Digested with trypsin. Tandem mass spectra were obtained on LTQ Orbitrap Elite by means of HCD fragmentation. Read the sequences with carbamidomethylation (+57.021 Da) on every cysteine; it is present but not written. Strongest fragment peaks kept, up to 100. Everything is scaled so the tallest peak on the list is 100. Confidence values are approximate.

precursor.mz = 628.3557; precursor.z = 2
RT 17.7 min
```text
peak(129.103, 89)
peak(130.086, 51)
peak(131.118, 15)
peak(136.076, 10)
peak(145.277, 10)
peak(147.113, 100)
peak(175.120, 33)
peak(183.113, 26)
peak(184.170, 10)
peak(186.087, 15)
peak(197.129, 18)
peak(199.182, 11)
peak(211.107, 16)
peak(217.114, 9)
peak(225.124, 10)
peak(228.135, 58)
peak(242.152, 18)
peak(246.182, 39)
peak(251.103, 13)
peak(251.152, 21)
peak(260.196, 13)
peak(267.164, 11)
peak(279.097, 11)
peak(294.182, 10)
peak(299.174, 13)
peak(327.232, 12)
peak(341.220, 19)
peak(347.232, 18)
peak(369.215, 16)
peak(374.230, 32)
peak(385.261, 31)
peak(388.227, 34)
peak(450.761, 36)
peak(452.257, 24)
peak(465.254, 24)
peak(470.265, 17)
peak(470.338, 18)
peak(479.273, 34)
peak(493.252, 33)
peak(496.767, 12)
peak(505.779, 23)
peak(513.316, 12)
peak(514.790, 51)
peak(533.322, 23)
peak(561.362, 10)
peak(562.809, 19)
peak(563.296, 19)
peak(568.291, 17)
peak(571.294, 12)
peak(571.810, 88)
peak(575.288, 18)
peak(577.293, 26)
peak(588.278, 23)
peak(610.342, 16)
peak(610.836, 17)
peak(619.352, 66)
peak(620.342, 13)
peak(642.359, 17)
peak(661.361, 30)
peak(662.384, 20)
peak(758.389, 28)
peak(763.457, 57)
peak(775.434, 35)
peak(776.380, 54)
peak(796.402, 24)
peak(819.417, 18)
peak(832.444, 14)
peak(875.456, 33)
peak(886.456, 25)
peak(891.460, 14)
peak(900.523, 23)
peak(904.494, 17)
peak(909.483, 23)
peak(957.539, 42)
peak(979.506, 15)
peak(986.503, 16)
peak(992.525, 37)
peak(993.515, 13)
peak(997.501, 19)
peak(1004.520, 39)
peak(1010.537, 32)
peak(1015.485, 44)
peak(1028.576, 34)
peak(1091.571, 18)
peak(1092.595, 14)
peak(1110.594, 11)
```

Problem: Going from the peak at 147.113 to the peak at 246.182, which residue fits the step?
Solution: Spacing 99.069 -> valine (V), residue mass 99.068.

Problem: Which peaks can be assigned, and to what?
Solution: 129.103 = y1-H2O, 130.086 = y1-NH3, 147.113 = y1, 186.087 = internal-NA, 211.107 = b2-NH3, 228.135 = b2, 246.182 = y2, 299.174 = b3, 347.232 = y3, 450.761 = y8++, 470.265 = y9-H2O++, 479.273 = y9++, 493.252 = b5, 496.767 = b10-H2O++, 514.790 = y10++, 561.362 = y5, 562.809 = y11-H2O++, 563.296 = y11-NH3++, 571.810 = y11++, 619.352 = parent-H2O++, 763.457 = y7, 796.402 = b8, 891.460 = b9-H2O, 900.523 = y8, 909.483 = b9, 957.539 = y9, 992.525 = b10-H2O, 993.515 = b10-NH3, 1010.537 = b10, 1028.576 = y10

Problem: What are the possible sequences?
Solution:
#1 LNAGHTTTLTVK (prob. 0.99)

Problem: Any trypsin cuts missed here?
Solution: None were missed.

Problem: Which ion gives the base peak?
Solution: At m/z 147.113 the ion is y1, which denotes the last residue (K), charge 1+.